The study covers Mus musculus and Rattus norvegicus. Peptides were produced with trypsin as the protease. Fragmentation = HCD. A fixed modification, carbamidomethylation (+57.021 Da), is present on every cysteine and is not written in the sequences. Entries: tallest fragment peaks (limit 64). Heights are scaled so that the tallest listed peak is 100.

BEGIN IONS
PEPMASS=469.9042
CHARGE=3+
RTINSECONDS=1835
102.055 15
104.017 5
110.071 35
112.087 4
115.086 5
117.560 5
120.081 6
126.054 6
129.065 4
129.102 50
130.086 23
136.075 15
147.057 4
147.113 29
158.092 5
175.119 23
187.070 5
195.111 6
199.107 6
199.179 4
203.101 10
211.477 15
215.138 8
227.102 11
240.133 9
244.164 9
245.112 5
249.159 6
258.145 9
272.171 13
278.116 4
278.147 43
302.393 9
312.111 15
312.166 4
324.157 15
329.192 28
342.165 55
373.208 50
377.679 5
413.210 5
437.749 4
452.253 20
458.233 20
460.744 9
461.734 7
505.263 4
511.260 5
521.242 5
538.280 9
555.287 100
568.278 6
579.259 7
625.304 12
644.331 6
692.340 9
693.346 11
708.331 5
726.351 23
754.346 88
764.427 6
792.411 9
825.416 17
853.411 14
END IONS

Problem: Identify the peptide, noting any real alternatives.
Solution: RPAGEGGEVPEGPR
Estimated probability: 0.99

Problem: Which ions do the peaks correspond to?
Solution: 102.055 imm(E) | 112.087 imm(R-NH3) | 158.092 y1-NH3 | 175.119 y1 | 272.171 y2 | 278.147 y5²⁺ | 312.166 y3-NH3 | 329.192 y3 | 377.679 b8²⁺ | 458.233 y4 | 511.260 b5 | 555.287 y5 | 568.278 b6 | 625.304 b7 | 726.351 a8 | 754.346 b8 | 825.416 a9 | 853.411 b9